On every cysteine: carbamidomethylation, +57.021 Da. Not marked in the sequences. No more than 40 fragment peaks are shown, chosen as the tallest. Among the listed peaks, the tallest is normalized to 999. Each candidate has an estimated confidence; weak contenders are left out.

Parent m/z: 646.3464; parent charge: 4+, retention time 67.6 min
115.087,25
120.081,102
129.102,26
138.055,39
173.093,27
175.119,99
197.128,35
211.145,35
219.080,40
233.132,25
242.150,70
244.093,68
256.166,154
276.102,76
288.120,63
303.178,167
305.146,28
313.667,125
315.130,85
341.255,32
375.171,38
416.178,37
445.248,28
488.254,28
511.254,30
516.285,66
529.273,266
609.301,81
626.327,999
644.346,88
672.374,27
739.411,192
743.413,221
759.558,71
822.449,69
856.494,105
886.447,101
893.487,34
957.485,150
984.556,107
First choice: AALIM[Oxidation]QVLQLTADQIAM[Oxidation]LPPEQR
P(correct): 99%
Competing matches: none
Theoretical neutral mass: 2581.3608 Da; Explained intensity: 90%; Bonds covered: 13 of 22; Measured neutral mass: 2581.356 Da; Order not fixed by the main ion series: A1-L3, I4-M5, L10-I15, P20-E21
Assigned peaks: 115.087 a2; 173.093 int. TA; 175.119 y1; 211.145 int. LP; 219.080 int. AM[Oxidation]; 242.150 int. LQ; 244.093 int. DQ; 256.166 b3; 276.102 int. M[Oxidation]Q; 288.120 int. TAD; 303.178 y2; 313.667 y5 2+; 315.130 int. ADQ; 375.171 int. M[Oxidation]QV; 416.178 int. TADQ; 445.248 int. ALIM[Oxidation]; 488.254 int. IM[Oxidation]QV; 516.285 b5; 529.273 y4; 609.301 y5-NH3; 626.327 y5; 644.346 b6; 739.411 y6; 743.413 b7; 822.449 y7-CH4SO; 856.494 b8; 886.447 y7; 893.487 y8-CH4SO; 957.485 y8; 984.556 b9

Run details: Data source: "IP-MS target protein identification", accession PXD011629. Sample conditions: material: SDS-PAGE gel band of immunoprecipitate; treatment: immunoprecipitation with monoclonal antibody; extract: antibody pull-down, in-gel digest. Protein digestion was performed with trypsin. Fragmentation: HCD.